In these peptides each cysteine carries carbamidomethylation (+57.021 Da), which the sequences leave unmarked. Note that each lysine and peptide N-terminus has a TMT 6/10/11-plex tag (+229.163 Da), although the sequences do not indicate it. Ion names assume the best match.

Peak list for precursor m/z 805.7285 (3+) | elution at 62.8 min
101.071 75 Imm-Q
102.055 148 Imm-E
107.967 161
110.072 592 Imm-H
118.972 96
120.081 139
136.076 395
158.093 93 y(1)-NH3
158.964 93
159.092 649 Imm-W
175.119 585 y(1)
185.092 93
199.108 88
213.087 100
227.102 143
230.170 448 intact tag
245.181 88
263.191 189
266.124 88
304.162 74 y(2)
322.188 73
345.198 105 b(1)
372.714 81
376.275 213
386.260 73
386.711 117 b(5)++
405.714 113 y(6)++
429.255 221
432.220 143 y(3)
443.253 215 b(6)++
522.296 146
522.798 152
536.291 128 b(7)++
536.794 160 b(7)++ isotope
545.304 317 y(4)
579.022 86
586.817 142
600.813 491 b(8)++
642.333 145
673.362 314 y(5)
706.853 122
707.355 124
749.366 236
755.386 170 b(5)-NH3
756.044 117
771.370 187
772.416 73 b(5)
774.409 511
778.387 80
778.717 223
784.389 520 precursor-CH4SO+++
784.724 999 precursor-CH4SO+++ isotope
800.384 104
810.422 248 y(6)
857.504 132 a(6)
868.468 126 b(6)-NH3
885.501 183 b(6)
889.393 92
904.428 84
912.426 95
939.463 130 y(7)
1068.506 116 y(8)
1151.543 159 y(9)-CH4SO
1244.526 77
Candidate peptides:
1. DREAALWEM[Oxidation]EEHQLQER 90%
Modifications: oxidation on M9
Chemical formula: C99[13C]4H160N29[15N]O35S
Theoretical neutral mass: 2414.1488 Da
Share of listed intensity explained: 60%
Backbone bonds with an ion: 13 of 16
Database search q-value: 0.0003
Observed mass: 2414.164 Da
Order not fixed by the main ion series: R2-A5

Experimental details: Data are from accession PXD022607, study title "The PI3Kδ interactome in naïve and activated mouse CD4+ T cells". Sampled organism(s): Mus musculus. Sample conditions: material: CD4+ T cell blasts; extract: streptavidin affinity purification; mixed: p110δ-AviTag vs control pull-down, unstimulated vs TCR-stimulated. The protein sample was treated with trypsin for digestion. Data were collected with HCD fragmentation on Q Exactive Plus.